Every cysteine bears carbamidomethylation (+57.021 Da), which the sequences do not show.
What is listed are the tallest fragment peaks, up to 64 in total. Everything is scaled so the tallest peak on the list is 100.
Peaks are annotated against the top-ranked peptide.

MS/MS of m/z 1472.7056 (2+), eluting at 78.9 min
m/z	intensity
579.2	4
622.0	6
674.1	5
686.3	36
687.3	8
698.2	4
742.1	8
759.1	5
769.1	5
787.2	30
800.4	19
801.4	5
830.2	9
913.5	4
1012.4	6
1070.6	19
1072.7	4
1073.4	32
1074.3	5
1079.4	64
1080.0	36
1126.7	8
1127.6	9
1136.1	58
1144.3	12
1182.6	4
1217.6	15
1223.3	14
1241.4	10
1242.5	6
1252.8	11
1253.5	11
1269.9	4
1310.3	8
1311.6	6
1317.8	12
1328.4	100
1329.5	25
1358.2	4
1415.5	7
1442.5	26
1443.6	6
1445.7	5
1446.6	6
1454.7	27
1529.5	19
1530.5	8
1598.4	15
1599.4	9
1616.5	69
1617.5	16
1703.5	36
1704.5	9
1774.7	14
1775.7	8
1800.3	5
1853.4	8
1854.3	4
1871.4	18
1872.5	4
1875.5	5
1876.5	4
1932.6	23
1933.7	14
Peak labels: 686.3 -> y6, 800.4 -> y7 +N, 913.5 -> y8 +L, 1073.4 -> y9 +C, 1144.3 -> y10 +A, 1442.5 -> y13 +NPS, 1529.5 -> y14 +S, 1703.5 -> y16 +SS, 1774.7 -> y17 +A, 1875.5 -> y18 +T, 1932.6 -> y19 +G, 1079.4 -> y21 2+ +PQ, 1136.1 -> y22 2+ +L, 1217.6 -> y23 2+ +Y, 1252.8 -> y24 2+ +A, 1317.8 -> y25 2+ +E, 674.1 -> b5, 787.2 -> b6 +L, 1012.4 -> b8 +PQ, 1241.4 -> b11 +GTA, 1415.5 -> b13 +SS, 1871.4 -> b18, 769.1 -> b6-H2O, 1223.3 -> b11-H2O, 1310.3 -> b12-H2O, 1598.4 -> b15-H2O, 1853.4 -> b18-H2O, 759.1 -> a6, 1328.4 -> y12 or b12, 1616.5 -> y15 or b15, 687.3 -> y6 iso1, 801.4 -> y7 iso1, 1074.3 -> y9 iso1, 1242.5 -> b11 iso1, 1443.6 -> y13 iso1, 1530.5 -> y14 iso1, 1704.5 -> y16 iso1, 1775.7 -> y17 iso1, 1854.3 -> b18-H2O iso1, 1872.5 -> b18 iso1, 1876.5 -> y18 iso1, 1933.7 -> y19 iso1
Proposed peptide: YFEAYLPQGTASSSNPSACLNPTVLEK
Probability: 99%
Also possible: none in contention
Modified residues: only the fixed ones
Calculated monoisotopic mass: 2943.3960 Da
Mass error: +0.2 ppm
Bonds covered: 16 of 26
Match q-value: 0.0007

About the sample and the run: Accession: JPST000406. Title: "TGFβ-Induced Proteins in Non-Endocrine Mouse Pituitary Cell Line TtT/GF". The origin of the sample is Mus musculus. Recorded for this sample: strain: TtT/GF; material: cultured cells; silac mix: vehicle (light) and SB431542 TGFβ receptor I inhibitor (heavy); fraction: fraction 4. The protein sample was treated with trypsin for digestion. Mass spectrometer used: LTQ Orbitrap. The fragment scans are low resolution (about ±0.5 m/z).